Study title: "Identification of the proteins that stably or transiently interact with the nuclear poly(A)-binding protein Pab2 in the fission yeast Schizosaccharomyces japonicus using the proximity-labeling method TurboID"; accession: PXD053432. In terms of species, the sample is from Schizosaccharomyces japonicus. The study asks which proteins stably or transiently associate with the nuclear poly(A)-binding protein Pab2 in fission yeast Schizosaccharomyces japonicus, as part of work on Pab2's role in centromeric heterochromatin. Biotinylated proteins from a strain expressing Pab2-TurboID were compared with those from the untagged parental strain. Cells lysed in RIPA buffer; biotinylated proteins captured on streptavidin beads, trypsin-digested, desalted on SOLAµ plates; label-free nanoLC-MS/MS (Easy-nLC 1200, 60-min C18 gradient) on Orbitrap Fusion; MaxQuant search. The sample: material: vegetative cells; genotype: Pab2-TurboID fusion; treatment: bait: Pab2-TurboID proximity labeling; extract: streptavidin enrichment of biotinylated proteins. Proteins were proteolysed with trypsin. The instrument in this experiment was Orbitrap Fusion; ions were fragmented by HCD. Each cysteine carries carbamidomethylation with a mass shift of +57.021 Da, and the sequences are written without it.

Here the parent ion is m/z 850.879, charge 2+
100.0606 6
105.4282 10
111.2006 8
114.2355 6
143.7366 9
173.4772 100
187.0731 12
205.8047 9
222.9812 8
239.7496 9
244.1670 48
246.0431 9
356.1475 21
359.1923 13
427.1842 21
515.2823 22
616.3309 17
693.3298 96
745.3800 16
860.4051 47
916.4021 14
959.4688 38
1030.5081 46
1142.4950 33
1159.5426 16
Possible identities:
* ADEPEEAVDETGVDPK (confidence 0.99)
Modified residues: none
Elemental formula: C70H109N17O32
Cleavages seen: 11 of 15
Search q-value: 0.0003
Source protein: Nascent polypeptide-associated complex subunit alpha (egd2, B6JYI0)
Position in protein: 116-131
Residues whose order the peaks leave open: A1-D2, P4-E5, G12-V13, P15-K16
Fragment annotation:
244.1670 → y2
359.1923 → y3
515.2823 → y5
616.3309 → y6
745.3800 → y7
860.4051 → y8
959.4688 → y9
1030.5081 → y10
1159.5426 → y11
693.3298 → y13^2
187.0731 → b2
356.1475 → int. EPE
427.1842 → int. PEEA